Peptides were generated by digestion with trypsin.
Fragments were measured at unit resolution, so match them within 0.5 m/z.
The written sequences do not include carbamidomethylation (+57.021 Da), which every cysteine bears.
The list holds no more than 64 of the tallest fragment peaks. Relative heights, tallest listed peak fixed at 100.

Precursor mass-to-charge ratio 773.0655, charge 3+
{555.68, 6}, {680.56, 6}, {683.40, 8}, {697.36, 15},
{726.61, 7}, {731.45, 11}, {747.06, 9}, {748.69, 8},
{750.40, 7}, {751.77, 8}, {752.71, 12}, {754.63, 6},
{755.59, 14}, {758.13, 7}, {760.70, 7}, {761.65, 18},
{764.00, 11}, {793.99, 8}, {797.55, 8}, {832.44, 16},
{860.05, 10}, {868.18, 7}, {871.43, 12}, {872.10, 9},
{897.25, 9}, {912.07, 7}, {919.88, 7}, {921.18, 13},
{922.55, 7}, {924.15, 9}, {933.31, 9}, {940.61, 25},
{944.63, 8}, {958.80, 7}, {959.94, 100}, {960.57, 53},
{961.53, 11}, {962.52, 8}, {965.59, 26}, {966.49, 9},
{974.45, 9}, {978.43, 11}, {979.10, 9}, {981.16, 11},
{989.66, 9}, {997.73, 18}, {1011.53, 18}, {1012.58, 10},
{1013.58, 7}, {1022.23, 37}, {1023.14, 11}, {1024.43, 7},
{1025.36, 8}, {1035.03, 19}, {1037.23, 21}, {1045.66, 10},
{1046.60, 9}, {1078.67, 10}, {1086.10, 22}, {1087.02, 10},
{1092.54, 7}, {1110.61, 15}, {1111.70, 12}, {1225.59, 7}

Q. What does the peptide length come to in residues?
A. Number of residues: 21.

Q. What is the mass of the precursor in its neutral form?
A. 2316.175 Da, where the mass equals 3 times (m/z − 1.00728).

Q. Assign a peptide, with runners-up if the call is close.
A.
  ILILDEATAAVDMETDDLIQK [99%]

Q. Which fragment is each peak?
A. 697.36 b6; 731.45 y6; 750.40 b7-H2O; 793.99 b15++; 832.44 y7; 922.55 b9-H2O; 940.61 b9; 961.53 y8; 962.52 y8 isotope; 965.59 b18++; 989.66 y18++; 1011.53 b10; 1012.58 b10 isotope; 1022.23 b19++; 1086.10 b20++; 1092.54 y9; 1110.61 b11; 1111.70 b11 isotope; 1225.59 b12